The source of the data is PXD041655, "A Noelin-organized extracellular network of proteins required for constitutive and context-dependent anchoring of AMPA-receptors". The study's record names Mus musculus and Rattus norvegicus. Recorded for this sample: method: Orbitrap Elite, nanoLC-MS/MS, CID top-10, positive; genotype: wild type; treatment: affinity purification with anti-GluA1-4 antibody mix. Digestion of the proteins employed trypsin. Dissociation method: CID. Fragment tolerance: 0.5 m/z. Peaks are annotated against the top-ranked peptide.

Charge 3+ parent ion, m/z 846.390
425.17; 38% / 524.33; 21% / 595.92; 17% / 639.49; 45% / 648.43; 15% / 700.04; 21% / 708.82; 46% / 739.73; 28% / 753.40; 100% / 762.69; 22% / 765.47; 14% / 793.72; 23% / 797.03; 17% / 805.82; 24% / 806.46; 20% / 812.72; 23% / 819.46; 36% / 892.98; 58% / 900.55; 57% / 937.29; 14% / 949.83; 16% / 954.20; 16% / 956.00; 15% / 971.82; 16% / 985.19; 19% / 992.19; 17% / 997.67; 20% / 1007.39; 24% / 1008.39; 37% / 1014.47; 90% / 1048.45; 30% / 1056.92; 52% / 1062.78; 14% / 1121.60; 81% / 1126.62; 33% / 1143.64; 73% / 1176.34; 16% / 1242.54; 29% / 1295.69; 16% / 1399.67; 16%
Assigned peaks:
mz,ion
425.17,y3
524.33,y4
639.49,y5
753.40,y6
900.55,y7
1014.47,y8
1143.64,y9
1242.54,y10
708.82,y11++
765.47,y12++
937.29,b9
1008.39,b10
1121.60,b11
1295.69,b12
648.43,b12++
762.69,b14++
819.46,b15++
892.98,b16++
949.83,b17++
1007.39,b18++
1056.92,b19++
1399.67,y11-NH3
700.04,y11-H2O++
Putative peptide: AGQNGWHVSAIC[Propionamide]VENFNDVSYR
How sure: 90%
Theoretical neutral mass: 2536.1554 Da | Cleavages seen: 11 of 21 | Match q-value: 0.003 | Precursor neutral mass: 2536.148 Da | Residues whose order the peaks leave open: A1-S9, S20-R22